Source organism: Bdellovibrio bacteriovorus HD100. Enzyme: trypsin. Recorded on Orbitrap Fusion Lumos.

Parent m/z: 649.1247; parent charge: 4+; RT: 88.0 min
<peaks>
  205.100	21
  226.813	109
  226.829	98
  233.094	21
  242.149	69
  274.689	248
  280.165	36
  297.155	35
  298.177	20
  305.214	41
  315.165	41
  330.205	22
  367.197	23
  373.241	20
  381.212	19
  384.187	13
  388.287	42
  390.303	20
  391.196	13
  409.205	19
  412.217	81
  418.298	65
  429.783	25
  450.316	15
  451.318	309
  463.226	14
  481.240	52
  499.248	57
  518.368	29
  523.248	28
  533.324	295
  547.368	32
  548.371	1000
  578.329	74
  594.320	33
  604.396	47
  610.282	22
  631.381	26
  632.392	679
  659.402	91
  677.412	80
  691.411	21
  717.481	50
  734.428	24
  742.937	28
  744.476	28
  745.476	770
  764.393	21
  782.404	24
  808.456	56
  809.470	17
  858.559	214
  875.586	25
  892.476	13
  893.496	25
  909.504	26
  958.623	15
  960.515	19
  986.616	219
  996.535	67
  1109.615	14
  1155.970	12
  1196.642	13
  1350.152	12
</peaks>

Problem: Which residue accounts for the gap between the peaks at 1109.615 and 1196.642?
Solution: The spacing comes out at 87.027. That corresponds to serine (S), residue mass 87.032.

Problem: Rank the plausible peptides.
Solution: [+304.2071]-IDVIIQPSLNSLSTMEPK[+304.2071] 99%

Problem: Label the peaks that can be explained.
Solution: int TM-28 = 205.10 | int TM = 233.09 | int IQ = 242.15 | y2^2 = 274.69 | int PSL-18 = 280.17 | int SLN-18 = 297.16 | int PSL = 298.18 | whole tag = 305.21 | int SLN = 315.17 | y3-18^2 = 330.21 | a1 = 390.30 | int PSLN = 412.22 | b1 = 418.30 | y1 = 451.32 | int PSLNS = 499.25 | b2 = 533.32 | y2 = 548.37 | a3 = 604.40 | b3 = 632.39 | y3-18 = 659.40 | y3 = 677.41 | a4 = 717.48 | b4 = 745.48 | y4 = 808.46 | b5 = 858.56 | y5-17 = 892.48 | y5 = 909.50 | a6 = 958.62 | b6 = 986.62 | y6 = 996.54 | y7 = 1109.62 | y8 = 1196.64